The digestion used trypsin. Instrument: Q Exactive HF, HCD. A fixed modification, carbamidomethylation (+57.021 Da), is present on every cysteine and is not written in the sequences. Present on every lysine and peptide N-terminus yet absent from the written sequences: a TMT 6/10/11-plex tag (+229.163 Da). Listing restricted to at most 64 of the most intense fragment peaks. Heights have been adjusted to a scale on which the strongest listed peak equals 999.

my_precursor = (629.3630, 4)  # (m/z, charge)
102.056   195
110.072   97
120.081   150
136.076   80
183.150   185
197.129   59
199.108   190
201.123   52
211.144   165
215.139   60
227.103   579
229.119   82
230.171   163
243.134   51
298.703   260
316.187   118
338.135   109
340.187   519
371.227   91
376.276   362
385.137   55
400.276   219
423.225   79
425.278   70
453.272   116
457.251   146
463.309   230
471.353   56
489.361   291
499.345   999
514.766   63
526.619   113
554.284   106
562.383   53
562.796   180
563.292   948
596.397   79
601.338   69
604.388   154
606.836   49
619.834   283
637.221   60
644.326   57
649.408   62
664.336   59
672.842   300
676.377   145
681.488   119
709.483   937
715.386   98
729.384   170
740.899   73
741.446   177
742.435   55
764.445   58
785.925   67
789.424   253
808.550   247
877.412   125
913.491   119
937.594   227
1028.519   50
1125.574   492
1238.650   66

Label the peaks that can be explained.
376.276: y1 +K
489.361: y2 +L
604.388: y3 +D
741.446: y4 +H
371.227: y4++
913.491: y6 +GD
457.251: y6++
1028.519: y7 +D
514.766: y7++
1125.574: y8 +P
563.292: y8++
1238.650: y9 +L
619.834: y9++
676.377: y10++ +I
740.899: y11++ +E
789.424: y12++ +P
526.619: y12+++
400.276: b2 +GI
499.345: b3 +V
596.397: b4 +P
709.483: b5 +I
808.550: b6 +V
937.594: b7 +E
554.284: y8-H2O++
471.353: a3
681.488: a5
183.150: int. PI-CO
197.129: int. VP
199.108: int. EP-CO
201.123: int. VE-CO
211.144: int. PI
215.139: int. EI-CO
227.103: int. EP
229.119: int. VE
243.134: int. EI
340.187: int. PEI
385.137: int. PDGD
453.272: int. PEIL
637.221: int. PDGDHD
102.056: imm. E
110.072: imm. H
230.171: intact tag

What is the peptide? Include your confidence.
GIVPIVEPEILPDGDHDLK - 99%

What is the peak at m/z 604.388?
m/z 604.388 = y3; the last 3 residues (DLK), charge 1+.